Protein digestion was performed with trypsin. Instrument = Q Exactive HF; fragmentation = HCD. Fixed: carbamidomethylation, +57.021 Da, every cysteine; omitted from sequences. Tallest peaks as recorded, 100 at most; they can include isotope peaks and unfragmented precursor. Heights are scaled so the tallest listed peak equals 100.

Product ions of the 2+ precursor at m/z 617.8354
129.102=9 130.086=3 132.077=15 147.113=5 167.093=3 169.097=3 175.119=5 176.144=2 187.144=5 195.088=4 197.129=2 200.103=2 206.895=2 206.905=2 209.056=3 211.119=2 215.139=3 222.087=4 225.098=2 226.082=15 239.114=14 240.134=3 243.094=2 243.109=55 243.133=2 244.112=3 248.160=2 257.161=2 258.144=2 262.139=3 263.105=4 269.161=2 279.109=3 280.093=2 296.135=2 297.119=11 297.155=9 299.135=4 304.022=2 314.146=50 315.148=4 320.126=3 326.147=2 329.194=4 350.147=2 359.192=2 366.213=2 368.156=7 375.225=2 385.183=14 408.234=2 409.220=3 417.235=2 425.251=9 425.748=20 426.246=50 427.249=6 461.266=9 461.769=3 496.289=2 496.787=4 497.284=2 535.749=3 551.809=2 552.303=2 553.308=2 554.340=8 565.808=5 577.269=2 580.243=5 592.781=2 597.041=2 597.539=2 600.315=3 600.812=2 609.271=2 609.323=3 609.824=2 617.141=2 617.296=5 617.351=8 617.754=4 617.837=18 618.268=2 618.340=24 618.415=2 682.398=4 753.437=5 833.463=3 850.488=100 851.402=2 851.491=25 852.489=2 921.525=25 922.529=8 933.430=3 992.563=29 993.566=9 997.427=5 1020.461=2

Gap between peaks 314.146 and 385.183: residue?
It works out to 71.037, which fits alanine (A) (residue mass 71.037).

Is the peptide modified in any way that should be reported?
No, none to report.

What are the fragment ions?
175.119 [y1 +R]; 329.194 [y3 +PG]; 426.246 [y4 +P]; 554.340 [y5 +K]; 682.398 [y6 +Q]; 753.437 [y7 +A]; 850.488 [y8 +P]; 425.748 [y8 2+]; 921.525 [y9 +A]; 461.266 [y9 2+]; 992.563 [y10 +A]; 496.787 [y10 2+]; 243.109 [b2 +NQ]; 314.146 [b3 +A]; 385.183 [b4 +A]; 408.234 [y4-H2O]; 409.220 [y4-NH3]; 833.463 [y8-NH3]; 417.235 [y8-NH3 2+]; 552.303 [y11-NH3 2+]; 225.098 [b2-H2O]; 226.082 [b2-NH3]; 296.135 [b3-H2O]; 297.119 [b3-NH3]; 368.156 [b4-NH3]; 609.323 [p-NH3 2+]; 617.837 [p 2+]; 169.097 [AP internal]; 200.103 [QA internal]; 240.134 [AAP internal]; 257.161 [QK internal]; 297.155 [PAQ internal]; 425.251 [PAQK internal]; 244.112 [b2 M+1]; 315.148 [b3 M+1]; 427.249 [y4 M+1]; 461.769 [y9 2+ M+1]; 609.824 [p-NH3 2+ M+1]; 618.340 [p 2+ M+1]; 851.491 [y8 M+1]; 852.489 [y8 M+2]; 922.529 [y9 M+1]; 993.566 [y10 M+1]

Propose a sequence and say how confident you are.
NQAAPAQKPPGR, probability 0.99

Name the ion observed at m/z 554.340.
The peak at m/z 554.340 is y5: the last 5 residues (KPPGR), charge 1+.

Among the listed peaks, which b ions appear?
b2, b3 and b4.

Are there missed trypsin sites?
The peptide contains none.